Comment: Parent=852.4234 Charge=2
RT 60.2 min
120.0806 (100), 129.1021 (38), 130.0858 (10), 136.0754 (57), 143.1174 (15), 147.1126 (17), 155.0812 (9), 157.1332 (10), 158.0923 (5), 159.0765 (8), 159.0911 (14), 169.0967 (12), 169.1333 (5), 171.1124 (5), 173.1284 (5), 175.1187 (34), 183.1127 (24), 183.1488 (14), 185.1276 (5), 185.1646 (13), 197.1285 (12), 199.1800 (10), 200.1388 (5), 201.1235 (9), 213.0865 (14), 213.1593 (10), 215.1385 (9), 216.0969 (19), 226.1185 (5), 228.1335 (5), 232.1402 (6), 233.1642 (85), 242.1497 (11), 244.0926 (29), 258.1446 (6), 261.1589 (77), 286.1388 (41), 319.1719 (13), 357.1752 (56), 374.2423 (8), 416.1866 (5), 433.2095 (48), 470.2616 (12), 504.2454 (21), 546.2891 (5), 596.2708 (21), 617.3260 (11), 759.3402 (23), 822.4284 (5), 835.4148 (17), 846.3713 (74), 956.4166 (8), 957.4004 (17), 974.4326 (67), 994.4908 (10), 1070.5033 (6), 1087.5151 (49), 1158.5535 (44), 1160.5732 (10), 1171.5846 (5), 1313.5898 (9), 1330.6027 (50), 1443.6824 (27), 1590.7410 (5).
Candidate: IFLD[+57.0215]ALQSYYNSGR (0.90)
Formula: C77H114N20O24 | Error: +0.4 ppm | Bonds covered: 13 of 13 | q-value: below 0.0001 | Measured neutral mass: 1702.832 Da | Order not shown by the fragments: none
Peak labels:
| m/z | ion |
|---|---|
| 120.0806 | imm. F |
| 136.0754 | imm. Y |
| 157.1332 | internal AL-CO |
| 158.0923 | y(1)-NH3 |
| 175.1187 | y(1) |
| 185.1276 | internal AL |
| 216.0969 | internal QS |
| 232.1402 | y(2) |
| 233.1642 | a(2) |
| 242.1497 | internal LQ |
| 244.0926 | internal D[+57.0215]A |
| 258.1446 | internal LD[+57.0215]-CO |
| 261.1589 | b(2) |
| 286.1388 | internal LD[+57.0215] |
| 319.1719 | y(3) |
| 357.1752 | internal LD[+57.0215]A |
| 374.2423 | b(3) |
| 416.1866 | y(4)-NH3 |
| 433.2095 | y(4) |
| 470.2616 | internal LD[+57.0215]AL |
| 504.2454 | internal FLD[+57.0215]A |
| 546.2891 | b(4) |
| 596.2708 | y(5) |
| 617.3260 | b(5) |
| 759.3402 | y(6) |
| 846.3713 | y(7) |
| 956.4166 | y(8)-H2O |
| 957.4004 | y(8)-NH3 |
| 974.4326 | y(8) |
| 1087.5151 | y(9) |
| 1158.5535 | y(10) |
| 1330.6027 | y(11) |
| 1443.6824 | y(12) |
| 1590.7410 | y(13) |

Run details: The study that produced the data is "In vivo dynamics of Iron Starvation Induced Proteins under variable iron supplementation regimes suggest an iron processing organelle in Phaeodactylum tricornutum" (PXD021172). The sample derives from Phaeodactylum tricornutum. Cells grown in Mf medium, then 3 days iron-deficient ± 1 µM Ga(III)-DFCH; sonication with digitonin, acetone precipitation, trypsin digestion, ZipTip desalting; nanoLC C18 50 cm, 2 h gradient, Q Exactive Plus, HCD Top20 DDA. Sample details: material: cells. Peptides were produced with trypsin as the protease. Which instrument? Q Exactive Plus.